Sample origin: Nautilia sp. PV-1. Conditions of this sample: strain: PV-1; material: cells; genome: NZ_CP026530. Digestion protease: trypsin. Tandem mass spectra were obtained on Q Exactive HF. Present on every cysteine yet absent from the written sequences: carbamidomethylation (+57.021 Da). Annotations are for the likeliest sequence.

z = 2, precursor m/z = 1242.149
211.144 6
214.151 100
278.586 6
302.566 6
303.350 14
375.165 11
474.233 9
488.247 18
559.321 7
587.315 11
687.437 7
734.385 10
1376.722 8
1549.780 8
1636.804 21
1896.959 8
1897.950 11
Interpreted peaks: nothing assigned
Peptide: no reliable match
Neutral mass: 2482.283 Da